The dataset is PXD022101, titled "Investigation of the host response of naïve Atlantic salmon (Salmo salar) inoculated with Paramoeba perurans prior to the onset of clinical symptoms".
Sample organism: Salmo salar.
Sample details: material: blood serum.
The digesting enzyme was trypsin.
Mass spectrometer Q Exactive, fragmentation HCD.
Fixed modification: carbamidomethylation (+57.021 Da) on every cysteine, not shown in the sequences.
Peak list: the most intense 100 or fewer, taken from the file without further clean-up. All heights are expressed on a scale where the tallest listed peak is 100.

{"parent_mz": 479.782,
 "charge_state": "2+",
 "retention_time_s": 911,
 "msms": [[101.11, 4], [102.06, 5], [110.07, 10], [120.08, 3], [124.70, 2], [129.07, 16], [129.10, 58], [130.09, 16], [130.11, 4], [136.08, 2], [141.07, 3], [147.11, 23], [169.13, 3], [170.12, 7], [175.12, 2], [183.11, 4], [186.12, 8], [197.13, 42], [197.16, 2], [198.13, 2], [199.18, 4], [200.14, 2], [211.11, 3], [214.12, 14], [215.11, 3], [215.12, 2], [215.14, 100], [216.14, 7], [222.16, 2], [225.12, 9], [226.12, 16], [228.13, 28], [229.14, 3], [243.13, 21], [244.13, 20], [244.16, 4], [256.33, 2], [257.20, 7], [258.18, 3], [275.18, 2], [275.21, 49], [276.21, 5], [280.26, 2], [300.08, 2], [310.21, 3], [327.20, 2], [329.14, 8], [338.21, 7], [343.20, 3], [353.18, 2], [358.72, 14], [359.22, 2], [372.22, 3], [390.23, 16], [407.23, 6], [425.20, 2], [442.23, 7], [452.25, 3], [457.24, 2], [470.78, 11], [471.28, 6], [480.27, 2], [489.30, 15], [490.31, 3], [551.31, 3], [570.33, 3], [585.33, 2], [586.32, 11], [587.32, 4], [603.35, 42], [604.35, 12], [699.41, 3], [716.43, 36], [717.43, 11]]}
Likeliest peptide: EIINVDKK
P(correct): 0.99
Calculated mass: 957.5495 Da
Intensity explained: 79%
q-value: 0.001
Stretches of unproven order: E1-I2
Ion assignments: 215.14 is a2; 129.10 is y1-H2O; 275.21 is y2; 603.35 is y5; 716.43 is y6; 228.13 is int(IN); 147.11 is y1; 243.13 is b2; 244.13 is int(DK); 390.23 is y3; 130.09 is y1-NH3; 489.30 is y4; 214.12 is int(NV); 358.72 is y6²⁺; 604.35 is y5 13C; 586.32 is y5-NH3; 717.43 is y6 13C; 470.78 is prec-H2O²⁺; 225.12 is b2-H2O; 186.12 is int(NV-CO); 329.14 is int(NVD); 257.20 is y2-H2O; 216.14 is a2 13C; 442.23 is int(INVD); 338.21 is b3-H2O; 471.28 is prec-H2O²⁺ 13C; 276.21 is y2 13C; 102.06 is a1; 101.11 is imm K; 130.11 is y1-H2O 13C; 699.41 is y6-NH3; 229.14 is int(IN) 13C; 343.20 is int(VDK); 372.22 is y3-H2O; 551.31 is b5-H2O; 258.18 is y2-NH3; 452.25 is b4-H2O; 490.31 is y4 13C; 327.20 is int(INV); 457.24 is int(NVDK); 585.33 is y5-H2O; 359.22 is y6²⁺ 13C; 200.14 is int(IN-CO)